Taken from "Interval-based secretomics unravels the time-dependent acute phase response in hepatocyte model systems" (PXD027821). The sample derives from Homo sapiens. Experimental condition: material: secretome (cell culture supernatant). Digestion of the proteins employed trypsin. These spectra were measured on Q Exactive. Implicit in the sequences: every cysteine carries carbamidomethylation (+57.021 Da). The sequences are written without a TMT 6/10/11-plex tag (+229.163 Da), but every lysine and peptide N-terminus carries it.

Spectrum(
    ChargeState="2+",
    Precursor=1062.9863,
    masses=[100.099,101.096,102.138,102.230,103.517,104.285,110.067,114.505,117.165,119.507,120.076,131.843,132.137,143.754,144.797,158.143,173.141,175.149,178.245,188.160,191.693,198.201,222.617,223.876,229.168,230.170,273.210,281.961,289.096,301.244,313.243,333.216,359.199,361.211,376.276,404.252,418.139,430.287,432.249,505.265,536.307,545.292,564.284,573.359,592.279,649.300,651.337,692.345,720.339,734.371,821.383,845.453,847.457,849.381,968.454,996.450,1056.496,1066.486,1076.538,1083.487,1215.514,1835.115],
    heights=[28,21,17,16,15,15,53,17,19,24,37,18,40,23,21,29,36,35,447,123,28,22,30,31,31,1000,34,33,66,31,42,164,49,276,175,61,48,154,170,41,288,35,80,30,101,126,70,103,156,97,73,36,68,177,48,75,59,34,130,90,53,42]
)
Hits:
1. MACGAEFSMIM[Oxidation]DCK - tentative, 50%
2. MACGAEFSM[Oxidation]IMDCK - tentative, 45%
From protein: Protein RCC2 (RCC2, Q9P258)
Position in protein: 259-272
Taxon: Homo sapiens
Measured neutral mass: 2123.958 Da
Assignments (top candidate): 230.170 = tag ion | 289.096 = int(ACG) | 333.216 = a1 | 361.211 = b1 | 376.276 = y1 | 404.252 = a2 | 418.139 = int(CGAE) | 432.249 = b2 | 536.307 = y2 | 564.284 = a3 | 592.279 = b3 | 649.300 = b4 | 651.337 = y3 | 692.345 = a5 | 720.339 = b5 | 734.371 = y4-CH4SO | 821.383 = a6 | 847.457 = y5-CH4SO | 849.381 = b6 | 968.454 = a7 | 996.450 = b7 | 1083.487 = b8